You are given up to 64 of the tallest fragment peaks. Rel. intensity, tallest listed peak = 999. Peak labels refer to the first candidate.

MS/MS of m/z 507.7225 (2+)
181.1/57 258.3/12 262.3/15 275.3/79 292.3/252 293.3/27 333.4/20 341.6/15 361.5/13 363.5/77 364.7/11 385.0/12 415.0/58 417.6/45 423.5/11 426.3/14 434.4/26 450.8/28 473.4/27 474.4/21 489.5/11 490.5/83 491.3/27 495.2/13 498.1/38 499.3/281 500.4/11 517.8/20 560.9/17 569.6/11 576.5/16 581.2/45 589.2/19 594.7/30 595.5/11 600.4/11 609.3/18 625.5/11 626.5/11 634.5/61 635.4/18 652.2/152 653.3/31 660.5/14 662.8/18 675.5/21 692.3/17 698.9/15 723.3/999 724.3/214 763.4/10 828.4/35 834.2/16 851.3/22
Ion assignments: y5 581.2, y6 652.2, y6 M+1 653.3, y7 723.3, y7 M+1 724.3
Matches:
#1 YQAAC(mmts)VADK, high, 99%
Modifications: methylthio (MMTS) blocking on C5 | Share of listed intensity explained: 46% | Backbone bonds with an ion: 3 of 8 | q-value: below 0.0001 | Observed mass: 1013.430 Da

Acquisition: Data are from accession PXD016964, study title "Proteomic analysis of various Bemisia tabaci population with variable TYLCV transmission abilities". This one is from Bemisia tabaci. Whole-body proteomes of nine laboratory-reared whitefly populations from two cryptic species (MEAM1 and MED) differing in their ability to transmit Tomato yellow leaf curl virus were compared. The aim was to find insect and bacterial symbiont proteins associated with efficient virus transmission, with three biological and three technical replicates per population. Proteolysis: trypsin. Instrument: LTQ Orbitrap Velos. Fragments were measured at unit resolution, so match them within 0.5 m/z.